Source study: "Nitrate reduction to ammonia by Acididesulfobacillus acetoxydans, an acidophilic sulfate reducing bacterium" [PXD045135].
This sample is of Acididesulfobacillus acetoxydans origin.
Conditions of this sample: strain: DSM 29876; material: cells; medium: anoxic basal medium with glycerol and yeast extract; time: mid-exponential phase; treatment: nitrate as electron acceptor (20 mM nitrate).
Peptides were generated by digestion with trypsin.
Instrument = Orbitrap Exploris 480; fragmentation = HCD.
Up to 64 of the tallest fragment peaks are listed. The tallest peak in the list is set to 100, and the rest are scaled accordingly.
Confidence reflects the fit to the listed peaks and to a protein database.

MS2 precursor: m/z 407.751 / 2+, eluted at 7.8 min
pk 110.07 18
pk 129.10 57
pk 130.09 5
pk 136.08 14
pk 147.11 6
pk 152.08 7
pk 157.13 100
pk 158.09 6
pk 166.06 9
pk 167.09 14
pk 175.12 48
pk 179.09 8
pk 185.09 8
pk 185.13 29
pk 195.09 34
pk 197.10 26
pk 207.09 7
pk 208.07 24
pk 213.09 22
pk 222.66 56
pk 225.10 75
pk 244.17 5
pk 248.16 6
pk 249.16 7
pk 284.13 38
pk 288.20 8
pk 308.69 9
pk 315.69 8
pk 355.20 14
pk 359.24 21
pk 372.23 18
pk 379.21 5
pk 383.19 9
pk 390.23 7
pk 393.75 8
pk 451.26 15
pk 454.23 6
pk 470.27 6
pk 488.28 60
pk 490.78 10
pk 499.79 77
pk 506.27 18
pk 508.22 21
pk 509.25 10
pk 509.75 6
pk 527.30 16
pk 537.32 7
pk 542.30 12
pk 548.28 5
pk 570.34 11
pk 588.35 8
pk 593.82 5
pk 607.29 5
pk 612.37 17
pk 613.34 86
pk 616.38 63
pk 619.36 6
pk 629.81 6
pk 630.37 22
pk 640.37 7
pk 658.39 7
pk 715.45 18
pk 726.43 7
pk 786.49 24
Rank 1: AIADRIR
Chance of being right: 0.70
Alternatives: ALADRLR, probability 0.20
These differ only by I and L, which have the same mass.
Annotation for the leading candidate: 157.13: a2, 158.09: y1-17, 175.12: y1, 185.13: b2, 288.20: y2, 315.69: y5^2+, 372.23: y6^2+, 527.30: b5, 542.30: y4-17, 613.34: y5-17, 630.37: y5, 726.43: y6-17
Looks chimeric with: SHPDAVKEALR [z=3] - 225.10: b2, 359.24: y3, 488.28: y4, 508.22: b5, 607.29: b6, 616.38: y5, 715.45: y6, 786.49: y7